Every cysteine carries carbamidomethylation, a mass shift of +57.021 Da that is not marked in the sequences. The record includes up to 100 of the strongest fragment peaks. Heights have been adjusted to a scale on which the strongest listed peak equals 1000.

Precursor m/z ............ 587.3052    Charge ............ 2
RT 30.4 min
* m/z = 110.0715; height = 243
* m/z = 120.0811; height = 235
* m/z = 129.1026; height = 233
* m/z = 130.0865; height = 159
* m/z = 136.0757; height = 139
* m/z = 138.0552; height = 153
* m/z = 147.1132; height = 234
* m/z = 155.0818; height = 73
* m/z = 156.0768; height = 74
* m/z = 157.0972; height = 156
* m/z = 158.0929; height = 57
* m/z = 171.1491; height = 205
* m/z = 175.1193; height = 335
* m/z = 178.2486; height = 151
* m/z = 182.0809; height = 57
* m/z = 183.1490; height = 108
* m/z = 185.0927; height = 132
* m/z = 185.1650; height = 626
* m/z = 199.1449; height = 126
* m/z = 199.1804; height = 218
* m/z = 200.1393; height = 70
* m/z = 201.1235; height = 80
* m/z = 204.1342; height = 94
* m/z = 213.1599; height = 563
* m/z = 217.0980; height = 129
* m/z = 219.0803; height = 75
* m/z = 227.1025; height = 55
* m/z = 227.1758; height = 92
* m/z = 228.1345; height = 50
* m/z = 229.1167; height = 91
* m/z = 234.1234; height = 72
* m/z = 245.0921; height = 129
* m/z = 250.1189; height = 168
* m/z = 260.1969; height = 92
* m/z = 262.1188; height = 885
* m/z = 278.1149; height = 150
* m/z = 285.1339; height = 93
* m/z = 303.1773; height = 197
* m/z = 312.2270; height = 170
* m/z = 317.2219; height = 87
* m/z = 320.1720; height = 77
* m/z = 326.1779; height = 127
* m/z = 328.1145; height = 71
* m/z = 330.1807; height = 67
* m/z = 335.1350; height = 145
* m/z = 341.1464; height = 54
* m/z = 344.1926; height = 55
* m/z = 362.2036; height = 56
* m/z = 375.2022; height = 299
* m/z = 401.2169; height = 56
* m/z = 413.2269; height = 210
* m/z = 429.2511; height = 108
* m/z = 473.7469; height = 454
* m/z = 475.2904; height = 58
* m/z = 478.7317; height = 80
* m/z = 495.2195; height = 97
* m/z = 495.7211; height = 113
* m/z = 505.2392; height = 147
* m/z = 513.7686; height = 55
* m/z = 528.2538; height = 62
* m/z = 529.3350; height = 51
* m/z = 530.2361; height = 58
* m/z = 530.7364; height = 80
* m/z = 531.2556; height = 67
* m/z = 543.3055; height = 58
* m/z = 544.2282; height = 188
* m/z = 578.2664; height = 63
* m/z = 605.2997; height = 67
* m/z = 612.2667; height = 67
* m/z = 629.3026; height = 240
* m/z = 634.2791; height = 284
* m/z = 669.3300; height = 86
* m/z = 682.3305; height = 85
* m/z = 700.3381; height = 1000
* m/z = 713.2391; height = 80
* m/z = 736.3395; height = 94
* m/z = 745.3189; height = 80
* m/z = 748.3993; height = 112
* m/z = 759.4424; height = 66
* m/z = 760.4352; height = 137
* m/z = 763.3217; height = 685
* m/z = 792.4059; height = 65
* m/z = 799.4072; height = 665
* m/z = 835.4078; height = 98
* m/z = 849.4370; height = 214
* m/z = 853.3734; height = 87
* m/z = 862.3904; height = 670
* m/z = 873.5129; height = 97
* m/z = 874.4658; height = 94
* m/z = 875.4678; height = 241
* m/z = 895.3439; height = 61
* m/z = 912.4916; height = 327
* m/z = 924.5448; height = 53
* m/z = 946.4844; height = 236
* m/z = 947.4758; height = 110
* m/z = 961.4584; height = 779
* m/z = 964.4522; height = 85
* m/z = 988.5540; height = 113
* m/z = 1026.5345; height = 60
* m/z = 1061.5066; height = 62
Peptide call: FNLVATDTHR (high, 99%)
Modified residues: none; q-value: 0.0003; Order taken from the database: T8-H9
What each peak is: 700.3381 y6; 262.1188 b2; 799.4072 y7; 175.1193 y1; 912.4916 y8; 375.2022 b3; 110.0715 H immonium; 629.3026 y5; 120.0811 F immonium; 413.2269 y3; 245.0921 b2-NH3; 682.3305 y6-H2O; 234.1234 a2; 528.2538 y4; 1026.5345 y9; 158.0929 y1-NH3; 513.7686 y9²⁺
Probable second peptide in the scan: SPIDGQVIQSK [z=2] - 147.1132 y1; 185.0927 b2; 362.2036 y3; 475.2904 y4; 759.4424 y7; 874.4658 y8

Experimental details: Source species: Moorella thermoacetica ATCC 39073. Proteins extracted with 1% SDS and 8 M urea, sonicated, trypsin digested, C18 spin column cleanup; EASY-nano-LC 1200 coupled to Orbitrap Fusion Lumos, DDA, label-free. Sample details: strain: ATCC 39073. Proteins were subjected to digestion with trypsin. The instrument in this experiment was Orbitrap Fusion Lumos; ions were fragmented by HCD.